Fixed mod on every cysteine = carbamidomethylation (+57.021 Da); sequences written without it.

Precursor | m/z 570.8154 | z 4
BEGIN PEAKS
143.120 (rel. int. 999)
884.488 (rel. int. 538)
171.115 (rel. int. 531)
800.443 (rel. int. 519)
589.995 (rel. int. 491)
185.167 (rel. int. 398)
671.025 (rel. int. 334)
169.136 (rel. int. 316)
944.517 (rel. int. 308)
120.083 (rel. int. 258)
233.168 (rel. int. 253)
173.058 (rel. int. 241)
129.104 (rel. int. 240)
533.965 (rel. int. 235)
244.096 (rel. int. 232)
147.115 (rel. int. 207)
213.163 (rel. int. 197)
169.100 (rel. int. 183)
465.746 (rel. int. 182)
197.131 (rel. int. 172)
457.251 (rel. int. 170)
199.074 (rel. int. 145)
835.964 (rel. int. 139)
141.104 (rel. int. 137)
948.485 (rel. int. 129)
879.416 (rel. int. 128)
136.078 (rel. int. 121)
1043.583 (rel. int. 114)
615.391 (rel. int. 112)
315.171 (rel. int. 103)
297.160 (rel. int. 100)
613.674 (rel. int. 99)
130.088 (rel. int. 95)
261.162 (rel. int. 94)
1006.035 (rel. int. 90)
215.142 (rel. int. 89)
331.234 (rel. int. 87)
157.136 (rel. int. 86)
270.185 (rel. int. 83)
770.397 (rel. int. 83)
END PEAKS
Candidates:
#1 GLVDGAPAPIKEGVSKDDAEALK [90%]
Modifications: none | Molecular formula: C99H166N26O35 | Monoisotopic mass: 2279.2009 Da | Precursor error: +13.8 ppm | Explained intensity: 69% | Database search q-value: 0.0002 | Protein: Large ribosomal subunit protein bL12 (rplL, A0AAW9K7U4) | Position in protein: 86-108
Assignments:
BEGIN PEAKS
143.120 (rel. int. 999) [a2+]
884.488 (rel. int. 538) [y17++]
171.115 (rel. int. 531) [b2+]
800.443 (rel. int. 519) [y15++]
589.995 (rel. int. 491) [y17+++]
185.167 (rel. int. 398) [internal LV-CO]
671.025 (rel. int. 334) [y20+++]
169.136 (rel. int. 316) [none]
944.517 (rel. int. 308) [none]
120.083 (rel. int. 258) [none]
233.168 (rel. int. 253) [none]
173.058 (rel. int. 241) [internal DG]
129.104 (rel. int. 240) [y1-H2O+]
533.965 (rel. int. 235) [y15+++]
244.096 (rel. int. 232) [internal DGA]
147.115 (rel. int. 207) [y1+]
213.163 (rel. int. 197) [internal LV]
169.100 (rel. int. 183) [internal AP]
465.746 (rel. int. 182) [none]
197.131 (rel. int. 172) [none]
457.251 (rel. int. 170) [none]
199.074 (rel. int. 145) [none]
835.964 (rel. int. 139) [y16++]
141.104 (rel. int. 137) [internal AP-CO]
948.485 (rel. int. 129) [none]
879.416 (rel. int. 128) [none]
136.078 (rel. int. 121) [none]
1043.583 (rel. int. 114) [none]
615.391 (rel. int. 112) [none]
315.171 (rel. int. 103) [internal KEG]
297.160 (rel. int. 100) [y8+++]
613.674 (rel. int. 99) [y18+++]
130.088 (rel. int. 95) [y1-NH3+]
261.162 (rel. int. 94) [none]
1006.035 (rel. int. 90) [y20++]
215.142 (rel. int. 89) [none]
331.234 (rel. int. 87) [y3+]
157.136 (rel. int. 86) [none]
270.185 (rel. int. 83) [b3+]
770.397 (rel. int. 83) [none]
END PEAKS

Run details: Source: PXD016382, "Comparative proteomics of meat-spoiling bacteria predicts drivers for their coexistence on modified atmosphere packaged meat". The sample: material: bacterial cells; medium: meat simulation medium; time: exponential growth phase. Protein cleavage by trypsin. The fragmentation method was HCD, and the measurements were made on Q Exactive HF-X.